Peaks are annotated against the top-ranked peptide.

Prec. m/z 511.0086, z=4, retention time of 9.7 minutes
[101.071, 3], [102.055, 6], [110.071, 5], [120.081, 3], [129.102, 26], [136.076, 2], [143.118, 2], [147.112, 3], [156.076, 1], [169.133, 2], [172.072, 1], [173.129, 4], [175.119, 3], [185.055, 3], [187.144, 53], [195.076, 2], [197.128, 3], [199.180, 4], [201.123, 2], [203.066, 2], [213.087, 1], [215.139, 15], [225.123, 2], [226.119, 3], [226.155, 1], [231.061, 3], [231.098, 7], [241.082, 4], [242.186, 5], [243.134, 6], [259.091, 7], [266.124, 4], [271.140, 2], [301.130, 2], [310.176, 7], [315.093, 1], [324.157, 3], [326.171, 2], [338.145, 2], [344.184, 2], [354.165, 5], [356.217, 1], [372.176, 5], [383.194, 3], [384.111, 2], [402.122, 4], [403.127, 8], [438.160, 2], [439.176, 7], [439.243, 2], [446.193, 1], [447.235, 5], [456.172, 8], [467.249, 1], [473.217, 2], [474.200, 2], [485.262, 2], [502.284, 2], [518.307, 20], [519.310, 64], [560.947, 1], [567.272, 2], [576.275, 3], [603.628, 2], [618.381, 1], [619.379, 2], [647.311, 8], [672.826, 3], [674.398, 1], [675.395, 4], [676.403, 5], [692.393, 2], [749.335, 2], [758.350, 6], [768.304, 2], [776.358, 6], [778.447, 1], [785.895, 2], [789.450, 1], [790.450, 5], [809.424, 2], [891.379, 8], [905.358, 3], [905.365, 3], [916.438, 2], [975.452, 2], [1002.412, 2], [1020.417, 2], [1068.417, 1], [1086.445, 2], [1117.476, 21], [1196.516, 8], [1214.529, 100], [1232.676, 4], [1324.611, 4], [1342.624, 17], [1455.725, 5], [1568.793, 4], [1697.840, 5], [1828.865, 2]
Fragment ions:
147.112: y1 +K
310.176: y2 +Y
447.235: y3 +H
576.275: y4 +E
647.311: y5 +A
324.157: y5^2
776.358: y6 +E
891.379: y7 +D
446.193: y7^2
1020.417: y8 +E
1117.476: y9 +P
1214.529: y10 +P
1342.624: y11 +K
1455.725: y12 +L
1568.793: y13 +L
1697.840: y14 +E
215.139: b2 +TL
344.184: b3 +E
473.217: b4 +E
129.102: y1-H2O
758.350: y6-H2O
1002.412: y8-H2O
1196.516: y10-H2O
1324.611: y11-H2O
197.128: b2-H2O
326.171: b3-H2O
187.144: a2
225.123: LE-H2O internal
226.155: KP internal
231.098: EE-CO internal
241.082: EE-H2O internal
242.186: LK internal
243.134: LE internal
259.091: EE internal
301.130: HY internal
338.145: AEH internal
354.165: LEE-H2O internal
356.217: ELL internal
372.176: LEE internal
485.262: LEEL internal
102.055: imm. E
110.071: imm. H
136.076: imm. Y
Match: TLEELLKPPEDEAEHYK
Estimated probability: 0.99
Mods: none | Calculated mass: 2040.0052 Da | Precursor mass error: +0.1 ppm | Cleavages seen: 15 of 16 | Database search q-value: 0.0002 | Observed mass: 2040.005 Da | Order not shown by the fragments: T1-L2

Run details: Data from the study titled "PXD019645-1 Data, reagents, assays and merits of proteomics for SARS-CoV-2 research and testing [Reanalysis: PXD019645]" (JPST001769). Protein cleavage by trypsin. Spectrometer: Orbitrap Fusion Lumos.